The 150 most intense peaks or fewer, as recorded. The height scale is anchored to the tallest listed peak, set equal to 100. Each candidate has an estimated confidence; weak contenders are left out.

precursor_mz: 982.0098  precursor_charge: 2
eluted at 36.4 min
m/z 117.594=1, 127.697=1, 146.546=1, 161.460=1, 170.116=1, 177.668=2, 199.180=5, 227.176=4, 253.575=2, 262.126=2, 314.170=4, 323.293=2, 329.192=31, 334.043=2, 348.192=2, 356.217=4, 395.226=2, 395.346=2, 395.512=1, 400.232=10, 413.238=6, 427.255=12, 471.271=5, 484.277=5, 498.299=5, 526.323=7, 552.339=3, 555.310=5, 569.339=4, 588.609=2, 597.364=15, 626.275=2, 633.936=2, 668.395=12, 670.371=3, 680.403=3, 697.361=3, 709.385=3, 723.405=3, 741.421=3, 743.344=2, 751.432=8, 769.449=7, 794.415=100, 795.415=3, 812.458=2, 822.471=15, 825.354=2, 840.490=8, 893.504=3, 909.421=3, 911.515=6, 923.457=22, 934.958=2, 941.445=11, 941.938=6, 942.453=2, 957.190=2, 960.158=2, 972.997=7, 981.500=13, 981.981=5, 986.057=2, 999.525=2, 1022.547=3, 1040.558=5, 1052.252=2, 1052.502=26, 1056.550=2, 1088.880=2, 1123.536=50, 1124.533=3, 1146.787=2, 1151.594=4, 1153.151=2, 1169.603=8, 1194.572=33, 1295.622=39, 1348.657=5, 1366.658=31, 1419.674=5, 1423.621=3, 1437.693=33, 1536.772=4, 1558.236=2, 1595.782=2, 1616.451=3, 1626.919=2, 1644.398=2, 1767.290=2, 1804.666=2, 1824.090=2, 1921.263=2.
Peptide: LLEAVAATAAEEPPEAAPGR, secure
Modified residues: none
Chemical formula: C85H139N23O30
Calculated monoisotopic mass: 1962.0058 Da
Error: -0.4 ppm
Matched intensity: 78%
Backbone bonds with an ion: 15 of 19
Neutral mass: 1962.005 Da
Order not shown by the fragments: P14-E15, P18-R20
Fragment ions:
329.192 y3
400.232 y4
471.271 y5
697.361 y7
794.415 y8
923.457 y9
1052.502 y10
1123.536 y11
1194.572 y12
1295.622 y13
1366.658 y14
1437.693 y15
1536.772 y16
227.176 b2
356.217 b3
427.255 b4
526.323 b5
597.364 b6
668.395 b7
769.449 b8
840.490 b9
911.515 b10
1040.558 b11
1169.603 b12
1348.657 y14-H2O
1419.674 y15-H2O
751.432 b8-H2O
822.471 b9-H2O
893.504 b10-H2O
1022.547 b11-H2O
1151.594 b12-H2O
199.180 a2
972.997 prec-H2O++
314.170 int(LEA)
413.238 int(LEAV)
795.415 y8 iso1
1124.533 y11 iso1

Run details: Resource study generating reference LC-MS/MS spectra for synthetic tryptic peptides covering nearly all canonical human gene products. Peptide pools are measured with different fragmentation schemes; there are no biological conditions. The sample: run type: standard. The spectra were recorded with HCD fragmentation. Origin: chemical peptide synthesis.